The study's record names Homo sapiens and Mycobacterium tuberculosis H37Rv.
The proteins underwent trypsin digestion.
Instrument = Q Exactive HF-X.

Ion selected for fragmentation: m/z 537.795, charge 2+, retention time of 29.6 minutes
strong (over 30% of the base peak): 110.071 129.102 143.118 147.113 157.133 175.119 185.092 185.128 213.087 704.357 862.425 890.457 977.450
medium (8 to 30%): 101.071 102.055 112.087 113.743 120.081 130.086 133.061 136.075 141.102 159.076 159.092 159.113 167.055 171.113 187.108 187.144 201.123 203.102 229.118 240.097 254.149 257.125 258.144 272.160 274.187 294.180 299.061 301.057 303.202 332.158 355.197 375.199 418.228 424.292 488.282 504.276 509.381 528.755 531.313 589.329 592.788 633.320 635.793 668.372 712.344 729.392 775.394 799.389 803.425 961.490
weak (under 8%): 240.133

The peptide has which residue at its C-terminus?
Arginine, written R.

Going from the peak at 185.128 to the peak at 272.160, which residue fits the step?
Here the gap is 87.032, a match for serine (S) with its residue mass of 87.032.

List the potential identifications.
LASVAESLER (prob. 99%)

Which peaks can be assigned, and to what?
102.055	imm E
112.087	imm R-NH3
157.133	a(2)
175.119	y(1)
185.128	b(2)
240.133	int. ASV-H2O
254.149	b(3)-H2O
258.144	int. ASV
272.160	b(3)
504.276	y(4)
633.320	y(5)
704.357	y(6)
803.425	y(7)
890.457	y(8)
961.490	y(9)
Probably mixed in: AVQQADGSWHIDGVK, charge 3, m/z 537.60; its peaks: y(1) 147.113, b(2) 171.113, y(3) 303.202, y(4) 418.228, y(5) 531.313, y(6) 668.372